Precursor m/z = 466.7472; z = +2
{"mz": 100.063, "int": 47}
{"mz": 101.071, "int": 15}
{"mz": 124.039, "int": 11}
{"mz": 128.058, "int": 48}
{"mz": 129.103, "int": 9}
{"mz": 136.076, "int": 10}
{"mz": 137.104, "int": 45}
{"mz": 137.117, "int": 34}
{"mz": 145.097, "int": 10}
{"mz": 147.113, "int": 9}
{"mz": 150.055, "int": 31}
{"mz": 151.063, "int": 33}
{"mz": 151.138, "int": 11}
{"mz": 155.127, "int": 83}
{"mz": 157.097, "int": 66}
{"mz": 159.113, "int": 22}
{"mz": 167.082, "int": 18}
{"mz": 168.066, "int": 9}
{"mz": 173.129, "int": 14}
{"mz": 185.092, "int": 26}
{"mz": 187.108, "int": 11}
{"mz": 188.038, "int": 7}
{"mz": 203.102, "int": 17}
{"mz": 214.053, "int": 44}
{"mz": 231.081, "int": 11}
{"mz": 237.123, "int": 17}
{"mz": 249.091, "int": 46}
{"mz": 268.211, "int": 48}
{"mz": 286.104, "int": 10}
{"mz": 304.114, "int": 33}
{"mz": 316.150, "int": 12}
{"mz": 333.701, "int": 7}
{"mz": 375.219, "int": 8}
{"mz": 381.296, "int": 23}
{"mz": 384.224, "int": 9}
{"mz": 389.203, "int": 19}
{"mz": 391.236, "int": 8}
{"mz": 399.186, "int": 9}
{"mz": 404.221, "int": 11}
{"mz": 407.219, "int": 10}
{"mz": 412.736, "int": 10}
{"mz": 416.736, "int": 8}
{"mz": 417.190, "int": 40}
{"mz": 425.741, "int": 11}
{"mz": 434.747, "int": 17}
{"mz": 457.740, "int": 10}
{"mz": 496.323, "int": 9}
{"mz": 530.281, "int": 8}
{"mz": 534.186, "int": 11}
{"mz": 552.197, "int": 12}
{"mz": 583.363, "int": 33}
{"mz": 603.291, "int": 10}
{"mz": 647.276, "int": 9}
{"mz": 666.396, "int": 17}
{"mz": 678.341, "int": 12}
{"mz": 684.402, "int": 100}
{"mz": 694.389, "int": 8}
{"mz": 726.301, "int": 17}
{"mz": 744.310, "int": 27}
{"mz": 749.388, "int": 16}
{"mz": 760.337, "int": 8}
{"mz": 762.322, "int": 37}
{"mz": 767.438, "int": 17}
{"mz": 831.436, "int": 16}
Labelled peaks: y(1) +K(+8) = 155.127, y(2) +L = 268.211, y(3) +I = 381.296, y(4) +D = 496.323, y(6) +TS = 684.402, y(7) +M(ox) = 831.436, b(2) +TM(ox) = 249.091, b(5) +TSD = 552.197, y(1)-H2O = 137.117, y(6)-H2O = 666.396, y(6)-H2O²⁺ = 333.701, y(7)-CH4SO = 767.438, y(7)-H2O²⁺ = 407.219, b(2)-CH4SO = 185.092, b(2)-H2O = 231.081, b(5)-H2O = 534.186, b(6)-H2O = 647.276, precursor-CH4SO²⁺ = 434.747, precursor-H2O²⁺ = 457.740, internal TSD-H2O = 286.104, internal TSD = 304.114, internal SDI = 316.150
Best match: TM(ox)TSDILK(+8) 99%
Formula: C32[13C]6H69N7[15N]2O15S
Cleavages seen: 6 of 7
From protein: Mitotic spindle assembly checkpoint protein MAD2B (MAD2L2, Q9UI95)
Location: 191-198
Protein's organism: Homo sapiens
Measured neutral mass: 931.480 Da
Order not fixed by the main ion series: T3-S4

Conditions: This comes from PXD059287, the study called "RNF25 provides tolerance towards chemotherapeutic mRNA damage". organism=Homo sapiens. The sample: strain: HAP1; material: cells; dose: 5 µM; time: 4 hours; extract: diGly (ubiquitin remnant) peptide enrichment. The proteins were cleaved with trypsin. Fragmentation: HCD; instrument: Q Exactive Plus.